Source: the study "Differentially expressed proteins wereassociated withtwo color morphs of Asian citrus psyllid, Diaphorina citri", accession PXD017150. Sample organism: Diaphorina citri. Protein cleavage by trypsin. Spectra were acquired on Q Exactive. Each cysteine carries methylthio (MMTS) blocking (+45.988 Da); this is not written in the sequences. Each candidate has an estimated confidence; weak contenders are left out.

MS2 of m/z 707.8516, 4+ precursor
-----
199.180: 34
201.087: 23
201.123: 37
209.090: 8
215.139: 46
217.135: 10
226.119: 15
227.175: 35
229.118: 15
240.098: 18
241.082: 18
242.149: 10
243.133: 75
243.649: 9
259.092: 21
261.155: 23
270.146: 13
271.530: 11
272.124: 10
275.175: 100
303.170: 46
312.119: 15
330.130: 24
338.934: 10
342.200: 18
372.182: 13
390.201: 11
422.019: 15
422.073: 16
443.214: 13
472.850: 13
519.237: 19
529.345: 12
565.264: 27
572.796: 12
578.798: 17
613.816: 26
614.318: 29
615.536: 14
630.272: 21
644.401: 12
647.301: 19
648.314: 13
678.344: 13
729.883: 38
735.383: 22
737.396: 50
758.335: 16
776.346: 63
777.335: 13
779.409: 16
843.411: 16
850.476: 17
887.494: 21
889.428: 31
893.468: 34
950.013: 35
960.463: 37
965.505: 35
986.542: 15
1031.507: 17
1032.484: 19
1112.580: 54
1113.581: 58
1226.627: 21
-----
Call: LEVEKDELQAALEEAEAALEQEENK (0.99)
Modifications: none
Theoretical neutral mass: 2827.3611 Da
Error: +5.7 ppm
Protein match: Myosin heavy chain, muscle-like (LOC103512418, A0A3Q0IZQ4)
Protein's organism: Diaphorina citri
Precursor neutral mass: 2827.377 Da
Stretches of unproven order: L1-E2, E4-E7, L8-A11, L12-E16, N24-K25
Ion assignments: {"a2": 215.139, "b2": 243.133, "y2": 261.155, "internal-AEA": 272.124, "internal-EEA-H2O": 312.119, "internal-EEA": 330.130, "b3": 342.200, "y3-H2O": 372.182, "y3": 390.201, "internal-ALEE": 443.214, "y4": 519.237, "b11++": 613.816, "b11++ 13C": 614.318, "y5-NH3": 630.272, "y5": 647.301, "y6-H2O": 758.335, "y6": 776.346, "b7": 843.411, "y7": 889.428, "y8": 960.463, "y9": 1031.507, "b11": 1226.627}